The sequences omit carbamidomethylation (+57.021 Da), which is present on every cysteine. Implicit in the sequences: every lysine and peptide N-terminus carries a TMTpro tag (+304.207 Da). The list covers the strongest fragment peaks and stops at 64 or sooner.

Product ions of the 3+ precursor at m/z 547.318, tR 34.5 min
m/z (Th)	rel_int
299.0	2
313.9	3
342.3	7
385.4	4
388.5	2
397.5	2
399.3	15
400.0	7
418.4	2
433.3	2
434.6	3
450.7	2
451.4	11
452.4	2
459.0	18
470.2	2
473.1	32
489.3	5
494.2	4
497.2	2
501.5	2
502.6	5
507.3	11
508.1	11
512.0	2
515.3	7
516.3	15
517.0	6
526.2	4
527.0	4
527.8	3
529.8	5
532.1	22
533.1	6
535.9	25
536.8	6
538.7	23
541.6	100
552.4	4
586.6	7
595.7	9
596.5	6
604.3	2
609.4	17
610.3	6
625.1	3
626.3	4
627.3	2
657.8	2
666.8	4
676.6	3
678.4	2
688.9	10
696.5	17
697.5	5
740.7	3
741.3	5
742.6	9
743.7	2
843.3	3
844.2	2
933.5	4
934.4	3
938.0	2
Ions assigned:
| m/z | ion |
|---|---|
| 451.4 | y(1) +K |
| 552.4 | y(2) +T |
| 609.4 | y(3) +G |
| 696.5 | y(4) +S |
| 508.1 | y(7) 2+ +GNF |
| 489.3 | b(2) +AI |
| 399.3 | b(5) 2+ +HGN |
| 473.1 | b(6) 2+ +F |
| 516.3 | b(7) 2+ +S |
| 595.7 | b(9) 2+ +GT |
| 678.4 | y(4)-H2O |
| 507.3 | b(7)-H2O 2+ |
| 535.9 | b(8)-H2O 2+ |
| 541.6 | p-H2O 3+ |
| 452.4 | y(1) isotope |
| 610.3 | y(3) isotope |
| 697.5 | y(4) isotope |
Best match: AIHGNFSGTK [99%]
Elemental formula: C61[13C]14H120N16[15N]4O20 | Calculated mass: 1638.9339 Da | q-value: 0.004 | Species: Homo sapiens | Neutral mass: 1638.932 Da | Specificity: one end was not made by the enzyme | Residues whose order the peaks leave open: A1-I2, G4-N5

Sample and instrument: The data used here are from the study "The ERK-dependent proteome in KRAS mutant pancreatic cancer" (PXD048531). Species sampled: Homo sapiens. Proteolysis: trypsin. Fragment spectra were generated by CID and measured on Orbitrap Fusion Lumos. Fragment masses are of low resolution, good to about 0.5 m/z.